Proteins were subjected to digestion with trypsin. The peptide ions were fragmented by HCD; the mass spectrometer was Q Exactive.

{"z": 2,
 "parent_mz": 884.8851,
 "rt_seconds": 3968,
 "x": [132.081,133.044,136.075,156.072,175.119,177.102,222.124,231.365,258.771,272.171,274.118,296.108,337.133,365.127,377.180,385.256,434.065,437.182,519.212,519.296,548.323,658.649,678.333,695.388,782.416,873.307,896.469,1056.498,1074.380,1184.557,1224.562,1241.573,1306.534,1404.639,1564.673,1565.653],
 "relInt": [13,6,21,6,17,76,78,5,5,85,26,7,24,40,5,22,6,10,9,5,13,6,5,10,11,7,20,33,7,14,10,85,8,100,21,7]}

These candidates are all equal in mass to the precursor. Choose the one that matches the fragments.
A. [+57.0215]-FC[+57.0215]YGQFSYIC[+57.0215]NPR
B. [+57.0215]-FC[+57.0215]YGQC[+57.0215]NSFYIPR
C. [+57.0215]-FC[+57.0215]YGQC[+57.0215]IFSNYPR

B, which is [+57.0215]-FC[+57.0215]YGQC[+57.0215]NSFYIPR. Matching b and y ions: 8 for A, 15 for B and 10 for C.

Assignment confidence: 85%
Assignments:
133.044 → Imm-C(cam)
136.075 → Imm-Y
175.119 → y1
177.102 → a1
272.171 → y2
337.133 → a2
365.127 → b2
385.256 → y3
548.323 → y4
695.388 → y5
782.416 → y6
873.307 → b6
896.469 → y7
1056.498 → y8
1074.380 → b8
1184.557 → y9
1224.562 → y10-NH3
1241.573 → y10
1404.639 → y11
1564.673 → y12